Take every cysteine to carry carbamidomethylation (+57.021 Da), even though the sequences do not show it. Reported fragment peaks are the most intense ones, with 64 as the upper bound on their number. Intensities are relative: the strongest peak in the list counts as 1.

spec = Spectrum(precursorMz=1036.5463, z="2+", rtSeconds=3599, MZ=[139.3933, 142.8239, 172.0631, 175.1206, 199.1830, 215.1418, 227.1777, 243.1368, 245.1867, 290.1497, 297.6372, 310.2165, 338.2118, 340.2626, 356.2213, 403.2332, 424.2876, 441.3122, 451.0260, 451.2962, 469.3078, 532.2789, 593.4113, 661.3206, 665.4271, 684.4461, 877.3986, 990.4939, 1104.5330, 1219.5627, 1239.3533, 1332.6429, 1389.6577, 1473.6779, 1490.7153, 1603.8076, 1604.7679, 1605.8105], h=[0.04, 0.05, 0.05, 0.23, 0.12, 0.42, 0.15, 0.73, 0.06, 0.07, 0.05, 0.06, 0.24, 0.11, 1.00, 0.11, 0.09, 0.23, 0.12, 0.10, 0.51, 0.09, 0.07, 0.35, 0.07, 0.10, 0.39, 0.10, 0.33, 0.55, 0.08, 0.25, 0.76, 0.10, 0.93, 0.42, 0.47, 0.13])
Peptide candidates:
1. EILLLTGLDNITDEELDR	firm, 99%
PTMs: none; Formula: C89H150N22O34; Theoretical neutral mass: 2071.0685 Da; Matched intensity: 86%; Bond coverage: 15 of 17; From protein: Interferon-inducible protein AIM2 (AIM2, O14862); Residues: 7-24; Measured neutral mass: 2071.078 Da; Order not fixed by the main ion series: E1-I2, T12-D13
Assigned peaks:
- y1, 175.1206
- IL-CO internal, 199.1830
- a2, 215.1418
- IL internal, 227.1777
- b2, 243.1368
- y2, 290.1497
- b3-H2O, 338.2118
- ILL internal, 340.2626
- b3, 356.2213
- y3, 403.2332
- a4, 441.3122
- b4-H2O, 451.2962
- b4, 469.3078
- y4, 532.2789
- y5, 661.3206
- b6-H2O, 665.4271
- y7, 877.3986
- y8, 990.4939
- y9, 1104.5330
- y10, 1219.5627
- y11, 1332.6429
- y12, 1389.6577
- y13-NH3, 1473.6779
- y13, 1490.7153
- y14, 1603.8076

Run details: Sampled organism(s): Homo sapiens. The proteins were cleaved with trypsin. Fragmentation type: HCD.